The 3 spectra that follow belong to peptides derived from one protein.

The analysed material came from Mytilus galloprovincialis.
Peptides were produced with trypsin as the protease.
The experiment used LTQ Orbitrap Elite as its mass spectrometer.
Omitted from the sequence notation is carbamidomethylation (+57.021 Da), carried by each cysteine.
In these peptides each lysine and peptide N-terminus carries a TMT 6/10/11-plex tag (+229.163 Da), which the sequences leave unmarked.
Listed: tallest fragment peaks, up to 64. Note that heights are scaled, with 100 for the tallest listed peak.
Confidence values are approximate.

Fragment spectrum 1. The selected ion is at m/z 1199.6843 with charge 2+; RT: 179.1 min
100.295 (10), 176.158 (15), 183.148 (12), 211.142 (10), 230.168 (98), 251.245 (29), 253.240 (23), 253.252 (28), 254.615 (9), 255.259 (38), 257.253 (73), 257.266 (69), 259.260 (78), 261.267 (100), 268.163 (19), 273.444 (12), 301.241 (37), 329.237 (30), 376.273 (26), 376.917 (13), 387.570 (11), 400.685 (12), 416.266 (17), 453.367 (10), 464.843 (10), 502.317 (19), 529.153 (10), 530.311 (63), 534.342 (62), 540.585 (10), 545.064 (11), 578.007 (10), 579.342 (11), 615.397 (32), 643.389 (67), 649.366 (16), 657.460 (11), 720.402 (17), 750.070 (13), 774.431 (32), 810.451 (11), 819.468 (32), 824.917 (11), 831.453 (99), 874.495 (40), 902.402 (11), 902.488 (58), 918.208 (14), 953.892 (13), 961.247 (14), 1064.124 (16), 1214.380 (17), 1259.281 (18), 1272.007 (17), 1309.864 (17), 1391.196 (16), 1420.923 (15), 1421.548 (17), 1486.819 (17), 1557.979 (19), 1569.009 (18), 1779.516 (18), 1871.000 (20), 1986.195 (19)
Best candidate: VSNLMGAPLGPLTVVADSAK
Confidence: 99%
Annotation:
y1: 376.273
y3: 534.342
y4: 649.366
y5: 720.402
y6: 819.468
b1: 329.237
b2: 416.266
b3: 530.311
b4: 643.389
b5: 774.431
b6: 831.453
b7: 902.488
a1: 301.241
a3: 502.317
a4: 615.397
a7: 874.495
internal-PLG: 268.163
internal-PLGPLT: 579.342
intact tag: 230.168

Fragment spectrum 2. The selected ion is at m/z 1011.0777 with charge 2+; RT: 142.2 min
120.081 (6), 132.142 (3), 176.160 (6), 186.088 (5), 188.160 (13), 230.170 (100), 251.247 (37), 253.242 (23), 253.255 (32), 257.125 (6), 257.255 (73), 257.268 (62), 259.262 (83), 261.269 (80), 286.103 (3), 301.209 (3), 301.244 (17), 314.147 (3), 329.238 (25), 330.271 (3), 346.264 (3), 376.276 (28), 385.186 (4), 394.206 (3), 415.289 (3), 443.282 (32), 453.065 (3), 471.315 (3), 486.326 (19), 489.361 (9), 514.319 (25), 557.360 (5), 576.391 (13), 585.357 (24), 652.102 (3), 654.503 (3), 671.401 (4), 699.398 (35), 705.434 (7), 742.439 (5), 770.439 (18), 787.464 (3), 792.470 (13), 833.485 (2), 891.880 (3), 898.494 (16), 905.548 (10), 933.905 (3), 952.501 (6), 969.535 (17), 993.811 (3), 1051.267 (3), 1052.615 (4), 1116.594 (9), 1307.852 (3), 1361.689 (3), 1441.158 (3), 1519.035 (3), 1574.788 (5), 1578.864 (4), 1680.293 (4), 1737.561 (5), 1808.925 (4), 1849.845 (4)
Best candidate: VNAANAQAFLSESIK
Confidence: 99%
Annotation:
y1: 376.276
y2: 489.361
y3: 576.391
y4: 705.434
y5: 792.470
y6: 905.548
y7: 1052.615
y13: 1578.864
b1: 329.238
b2: 443.282
b3: 514.319
b4: 585.357
b5: 699.398
b6: 770.439
b7: 898.494
b8: 969.535
b9: 1116.594
b8-NH3: 952.501
a1: 301.244
a2: 415.289
a3: 486.326
a4: 557.360
a5: 671.401
a6: 742.439
internal-NAA: 257.125
internal-NAQ: 314.147
internal-ANAQ: 385.186
immonium F: 120.081
intact tag: 230.170

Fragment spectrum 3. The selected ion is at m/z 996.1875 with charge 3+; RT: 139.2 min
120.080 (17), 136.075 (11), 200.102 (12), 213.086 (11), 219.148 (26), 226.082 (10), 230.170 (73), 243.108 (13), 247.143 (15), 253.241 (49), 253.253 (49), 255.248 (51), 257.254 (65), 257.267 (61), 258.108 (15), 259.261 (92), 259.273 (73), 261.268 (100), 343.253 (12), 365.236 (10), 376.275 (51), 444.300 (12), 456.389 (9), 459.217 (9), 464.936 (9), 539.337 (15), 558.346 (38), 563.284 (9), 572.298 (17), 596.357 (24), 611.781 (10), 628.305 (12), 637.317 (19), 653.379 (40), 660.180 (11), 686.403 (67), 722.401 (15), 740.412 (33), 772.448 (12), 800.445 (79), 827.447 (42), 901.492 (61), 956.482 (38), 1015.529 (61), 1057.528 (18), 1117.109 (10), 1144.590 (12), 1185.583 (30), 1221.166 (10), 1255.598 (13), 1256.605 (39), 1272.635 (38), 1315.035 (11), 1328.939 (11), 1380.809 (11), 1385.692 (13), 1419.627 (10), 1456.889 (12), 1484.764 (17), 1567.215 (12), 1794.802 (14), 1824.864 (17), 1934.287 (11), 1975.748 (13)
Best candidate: LTNQNTNQEIVFVAQTESSGGYK
Confidence: 99%
Annotation:
y1: 376.275
y2: 539.337
y3: 596.357
y4: 653.379
y5: 740.412
y6: 827.447
y7: 956.482
y8: 1057.528
y9: 1185.583
b1: 343.253
b2: 444.300
b3: 558.346
b4: 686.403
b5: 800.445
b6: 901.492
b7: 1015.529
b9: 1272.635
y5-H2O: 722.401
b9-NH3: 1255.598
a5: 772.448
internal-AQ: 200.102
internal-VF-CO: 219.148
internal-NQ: 243.108
internal-VF: 247.143
internal-QE: 258.108
immonium F: 120.080
immonium Y: 136.075
intact tag: 230.170

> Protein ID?
Dolichyl-diphosphooligosaccharide--protein glycosyltransferase subunit 2 (MGAL_10B046486, A0A8B6DX16).

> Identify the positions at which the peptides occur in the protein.
VNAANAQAFLSESIK (101-115), VSNLMGAPLGPLTVVADSAK (288-307), LTNQNTNQEIVFVAQTESSGGYK (439-461).

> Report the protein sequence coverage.
Covered: 58 of 652 residues = 9%.